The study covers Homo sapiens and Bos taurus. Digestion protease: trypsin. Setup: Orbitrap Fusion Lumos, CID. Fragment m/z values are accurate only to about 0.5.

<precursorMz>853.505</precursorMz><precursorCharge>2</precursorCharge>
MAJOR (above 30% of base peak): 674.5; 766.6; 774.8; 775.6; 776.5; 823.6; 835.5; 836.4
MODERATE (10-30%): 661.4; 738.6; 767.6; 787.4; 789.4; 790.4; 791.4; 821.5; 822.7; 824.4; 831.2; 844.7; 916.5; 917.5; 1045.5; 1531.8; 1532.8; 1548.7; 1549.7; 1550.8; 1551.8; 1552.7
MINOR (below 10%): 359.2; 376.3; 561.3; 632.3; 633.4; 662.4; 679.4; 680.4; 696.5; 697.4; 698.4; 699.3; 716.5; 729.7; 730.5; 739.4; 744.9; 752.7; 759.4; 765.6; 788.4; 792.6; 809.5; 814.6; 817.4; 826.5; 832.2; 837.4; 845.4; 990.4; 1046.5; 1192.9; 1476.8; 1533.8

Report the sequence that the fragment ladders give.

Precursor at m/z 853.505 and 2+, hence neutral mass 1704.995 Da.

y ions read from the C-terminal end; the starting point is water plus a proton (19.018):
y? 661.4: +642.4 = residues left unassigned
y? 790.4: +129.0 = E
y? 990.4: +200.0 = maybe A + E, or L/I + S, or T + V; order not shown
From: last y ion; to: whole peptide (MH+); difference: 715.6 = maybe E + K(+229.16), after taking off the terminal +229.16; order not shown

b ions: N-terminus first, starting mass one proton (1.007):
b1 359.2: +358.2 = E with the terminal +229.16
b2 716.5: +357.3 = K(+229.16)
b3 787.4: +70.9 = A
b4 916.5: +129.1 = E
b5 1045.5: +129.0 = E
b7 1531.8: +486.3 = maybe E + K(+229.16); order not shown
Remaining mass between the last b ion and MH+ - H2O: 156.2 = R

That gives (tmt)-EK(tmt)AEE(486.3 Da)R; these steps do not settle the rest.

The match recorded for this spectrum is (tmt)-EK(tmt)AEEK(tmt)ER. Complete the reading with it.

486.3 = K(tmt)E (calculated 486.300)
Its calculated mass is 1704.998 Da, and the precursor gives 1704.995.

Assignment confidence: high
Explained peaks: 359.2 [b1], 661.4 [y3], 662.4 [y3 13C], 674.5 [y7²⁺], 698.4 [b2-H2O], 716.5 [b2], 759.4 [a3], 766.6 [b7²⁺], 787.4 [b3], 788.4 [b3 13C], 790.4 [y4], 791.4 [y4 13C], 844.7 [p-H2O²⁺], 916.5 [b4], 917.5 [b4 13C], 990.4 [y6], 1045.5 [b5], 1046.5 [b5 13C], 1531.8 [b7], 1532.8 [b7 13C]